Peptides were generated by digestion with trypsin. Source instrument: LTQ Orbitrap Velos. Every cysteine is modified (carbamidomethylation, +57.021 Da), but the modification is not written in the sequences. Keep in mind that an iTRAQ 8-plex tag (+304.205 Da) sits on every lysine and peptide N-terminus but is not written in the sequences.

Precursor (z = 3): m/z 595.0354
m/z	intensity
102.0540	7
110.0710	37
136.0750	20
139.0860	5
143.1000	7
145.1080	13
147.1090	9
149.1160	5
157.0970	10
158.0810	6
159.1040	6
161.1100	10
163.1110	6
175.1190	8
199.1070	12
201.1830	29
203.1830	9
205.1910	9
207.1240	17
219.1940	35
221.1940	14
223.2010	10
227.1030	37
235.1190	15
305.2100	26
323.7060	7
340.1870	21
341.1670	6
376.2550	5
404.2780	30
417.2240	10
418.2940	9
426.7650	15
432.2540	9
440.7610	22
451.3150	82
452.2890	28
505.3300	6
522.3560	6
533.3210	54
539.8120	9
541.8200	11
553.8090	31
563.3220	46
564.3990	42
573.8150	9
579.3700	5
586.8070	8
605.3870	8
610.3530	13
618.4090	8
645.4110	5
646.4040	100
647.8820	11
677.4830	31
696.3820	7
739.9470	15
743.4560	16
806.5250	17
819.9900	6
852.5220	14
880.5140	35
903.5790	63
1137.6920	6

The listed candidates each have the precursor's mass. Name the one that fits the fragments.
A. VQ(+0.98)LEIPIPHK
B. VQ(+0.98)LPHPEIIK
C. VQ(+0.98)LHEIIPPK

B (VQ(+0.98)LPHPEIIK). Ion types: b and y; matched: 5 for A, 15 for B and 6 for C.

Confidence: near certain, 99%
Peak identities: 102.0540 is imm(E); 110.0710 is imm(H); 199.1070 is internal PE-CO; 207.1240 is internal PH-CO; 227.1030 is internal PE; 235.1190 is internal PH; 305.2100 is tag ion; 340.1870 is internal Q(+0.98)LP; 404.2780 is b1; 440.7610 is b5^2; 451.3150 is y1; 452.2890 is y5^2; 505.3300 is a2; 533.3210 is b2; 553.8090 is b7^2; 564.3990 is y2; 610.3530 is b8^2; 618.4090 is a3; 646.4040 is b3; 677.4830 is y3; 743.4560 is b4; 806.5250 is y4; 852.5220 is a5; 880.5140 is b5; 903.5790 is y5; 1137.6920 is y7